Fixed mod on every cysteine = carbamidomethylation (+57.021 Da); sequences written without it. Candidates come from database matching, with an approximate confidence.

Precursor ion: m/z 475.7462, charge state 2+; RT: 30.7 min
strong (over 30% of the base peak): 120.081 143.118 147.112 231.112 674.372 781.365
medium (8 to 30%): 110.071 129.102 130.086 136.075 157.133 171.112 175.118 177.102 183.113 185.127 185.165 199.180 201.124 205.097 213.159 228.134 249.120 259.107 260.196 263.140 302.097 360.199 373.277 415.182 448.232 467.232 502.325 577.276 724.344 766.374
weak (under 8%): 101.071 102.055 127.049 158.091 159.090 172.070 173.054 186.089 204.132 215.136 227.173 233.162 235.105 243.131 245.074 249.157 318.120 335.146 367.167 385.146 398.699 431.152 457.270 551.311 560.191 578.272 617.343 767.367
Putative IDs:
1. EFGDELLK | 99%
PTMs: none
Molecular formula: C43H67N9O15
Theoretical neutral mass: 949.4757 Da
Error: +2.3 ppm
Observed mass: 949.478 Da
Order taken from the database: E1-F2
Annotation:
m/z 102.055: a1
m/z 120.081: imm F
m/z 129.102: y1-H2O
m/z 130.086: y1-NH3
m/z 147.112: y1
m/z 249.120: a2
m/z 259.107: b2-H2O
m/z 260.196: y2
m/z 302.097: internal GDE
m/z 373.277: y3
m/z 415.182: internal GDEL
m/z 431.152: b4-H2O
m/z 467.232: precursor-NH3²⁺
m/z 502.325: y4
m/z 560.191: b5-H2O
m/z 617.343: y5
m/z 674.372: y6

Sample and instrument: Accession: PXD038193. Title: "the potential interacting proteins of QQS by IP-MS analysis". The sample under study is from Arabidopsis thaliana. Conditions of this sample: material: anthers; time: flower stage 12-15; genotype: QQS overexpression (35S:QQS-Flag); extract: anti-FLAG immunoprecipitation. The digest was prepared with trypsin. MS instrument: LTQ | fragmentation: HCD.